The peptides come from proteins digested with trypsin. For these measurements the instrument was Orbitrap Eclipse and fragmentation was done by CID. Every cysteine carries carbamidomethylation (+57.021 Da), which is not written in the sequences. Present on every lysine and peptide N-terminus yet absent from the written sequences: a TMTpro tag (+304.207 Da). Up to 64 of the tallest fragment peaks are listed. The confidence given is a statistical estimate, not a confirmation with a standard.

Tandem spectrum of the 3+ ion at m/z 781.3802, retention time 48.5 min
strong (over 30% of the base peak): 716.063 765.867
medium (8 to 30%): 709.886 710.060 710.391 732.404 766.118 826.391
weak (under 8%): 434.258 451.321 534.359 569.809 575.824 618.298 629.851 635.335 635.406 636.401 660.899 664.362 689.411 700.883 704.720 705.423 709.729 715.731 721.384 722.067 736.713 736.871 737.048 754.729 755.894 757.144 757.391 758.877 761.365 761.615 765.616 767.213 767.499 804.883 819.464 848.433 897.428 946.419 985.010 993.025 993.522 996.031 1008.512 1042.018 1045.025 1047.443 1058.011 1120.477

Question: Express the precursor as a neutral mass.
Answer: Computed: 2341.119 Da. Method: (m/z − 1.00728) × 3.

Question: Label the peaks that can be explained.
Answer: 826.39 b4; 709.89 y7-H3PO4++; 761.37 b7-H2O++; 629.85 b5++; 636.40 y3; 451.32 y1; 664.36 b6-H3PO4++; 721.38 b7-H3PO4++; 804.88 b8-H3PO4++; 758.88 y7++; 897.43 b10-H3PO4++; 946.42 b10++; 705.42 y4-H3PO4; 434.26 b1; 819.46 y5-H3PO4

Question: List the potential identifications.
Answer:
* ENYDKS(ph)NS(ph)GQK (very strong, 99%)

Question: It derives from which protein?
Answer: Bax inhibitor 1, putative (PF3D7_1248500, Q8I4U9), residues 33 to 43.